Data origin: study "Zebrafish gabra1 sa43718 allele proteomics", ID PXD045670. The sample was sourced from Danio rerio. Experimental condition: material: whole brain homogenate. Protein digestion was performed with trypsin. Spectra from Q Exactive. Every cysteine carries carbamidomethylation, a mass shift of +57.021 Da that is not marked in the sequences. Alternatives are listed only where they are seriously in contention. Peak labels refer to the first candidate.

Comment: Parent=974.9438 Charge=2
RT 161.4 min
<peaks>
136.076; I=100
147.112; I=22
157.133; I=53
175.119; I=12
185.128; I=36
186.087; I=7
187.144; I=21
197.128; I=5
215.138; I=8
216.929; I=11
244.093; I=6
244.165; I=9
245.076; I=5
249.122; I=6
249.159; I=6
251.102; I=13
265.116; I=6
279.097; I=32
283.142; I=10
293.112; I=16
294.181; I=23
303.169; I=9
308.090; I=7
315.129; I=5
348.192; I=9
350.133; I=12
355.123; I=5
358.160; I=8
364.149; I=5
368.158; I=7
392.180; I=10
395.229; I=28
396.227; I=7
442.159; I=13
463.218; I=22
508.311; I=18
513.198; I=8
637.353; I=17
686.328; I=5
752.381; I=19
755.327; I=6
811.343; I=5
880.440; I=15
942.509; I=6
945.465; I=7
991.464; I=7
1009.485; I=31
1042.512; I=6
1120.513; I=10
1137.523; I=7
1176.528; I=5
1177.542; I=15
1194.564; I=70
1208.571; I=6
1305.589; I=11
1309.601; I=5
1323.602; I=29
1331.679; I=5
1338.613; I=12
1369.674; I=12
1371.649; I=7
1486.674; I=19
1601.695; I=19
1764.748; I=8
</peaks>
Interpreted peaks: y1 147.112; y2 294.181; y3 395.229; y4 508.311; y5 637.353; y6 752.381; y7 880.440; y8 1009.485; y10 1194.564; y11 1323.602; y12 1486.674; y13 1601.695; y14 1764.748; b2 185.128; b3 348.192; b4 463.218; b6 755.327; y8-H2O 991.464; y9-NH3 1120.513; y10-NH3 1177.542; y11-H2O 1305.589; a2 157.133; internal GQ 186.087; internal LT-CO 187.144; internal LT-H2O 197.128; internal LT 215.138; internal QD 244.093; internal DE 245.076; internal TF 249.122; internal YD-CO 251.102; internal YE-CO 265.116; internal YD 279.097; internal YE 293.112; internal EGQ 315.129; internal YEG 350.133; internal DEL 358.160; internal LYD 392.180; internal YDY 442.159; Imm-Y 136.076
Possible sequences:
1. ALYDYEGQEQDELTFK (confidence 99%)
Monoisotopic mass: 1947.8738 Da; Precursor error: -0.4 ppm; Source protein: Protein kinase C and casein kinase substrate in neurons protein 1 (pacsin1b, Q4V920); Position in protein: 393-408; Neutral mass: 1947.873 Da; Order taken from the database: A1-L2, G7-Q8